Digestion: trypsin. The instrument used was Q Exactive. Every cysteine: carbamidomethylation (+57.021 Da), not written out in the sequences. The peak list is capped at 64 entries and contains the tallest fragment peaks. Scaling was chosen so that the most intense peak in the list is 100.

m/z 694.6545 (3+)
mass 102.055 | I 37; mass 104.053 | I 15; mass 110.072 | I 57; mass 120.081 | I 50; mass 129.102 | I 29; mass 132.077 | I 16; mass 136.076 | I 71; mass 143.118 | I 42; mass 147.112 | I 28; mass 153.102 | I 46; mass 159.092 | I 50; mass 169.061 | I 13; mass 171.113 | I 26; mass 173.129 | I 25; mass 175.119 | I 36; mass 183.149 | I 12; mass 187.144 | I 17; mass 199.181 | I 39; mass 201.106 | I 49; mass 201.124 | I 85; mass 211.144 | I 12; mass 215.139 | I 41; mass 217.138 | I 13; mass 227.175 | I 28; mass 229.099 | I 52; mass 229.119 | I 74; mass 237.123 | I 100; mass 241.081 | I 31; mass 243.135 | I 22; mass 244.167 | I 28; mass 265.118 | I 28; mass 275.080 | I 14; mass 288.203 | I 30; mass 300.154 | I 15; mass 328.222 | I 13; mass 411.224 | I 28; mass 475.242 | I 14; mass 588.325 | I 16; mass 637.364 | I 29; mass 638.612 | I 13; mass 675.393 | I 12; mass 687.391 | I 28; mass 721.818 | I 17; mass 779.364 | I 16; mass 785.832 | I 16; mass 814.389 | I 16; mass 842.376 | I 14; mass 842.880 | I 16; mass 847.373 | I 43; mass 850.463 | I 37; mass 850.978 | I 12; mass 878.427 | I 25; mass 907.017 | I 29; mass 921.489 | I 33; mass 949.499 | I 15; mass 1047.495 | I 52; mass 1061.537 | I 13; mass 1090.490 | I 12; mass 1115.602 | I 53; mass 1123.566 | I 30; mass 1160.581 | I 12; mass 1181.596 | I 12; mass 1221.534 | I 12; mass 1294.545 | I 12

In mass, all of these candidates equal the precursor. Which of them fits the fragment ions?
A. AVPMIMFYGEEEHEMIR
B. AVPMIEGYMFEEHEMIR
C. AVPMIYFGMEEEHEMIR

Select B (AVPMIEGYMFEEHEMIR).

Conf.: 0.99
Ion assignments:
- y1, 175.119
- y2, 288.203
- y6, 814.389
- y8, 1090.490
- y9, 1221.534
- y12++, 785.832
- y13++, 842.376
- b2, 171.113
- b2-H2O, 153.102
- a2, 143.118
- internal IEG, 300.154
- E immonium, 102.055
- M immonium, 104.053
- H immonium, 110.072
- F immonium, 120.081
- Y immonium, 136.076
- y13++ 13C, 842.880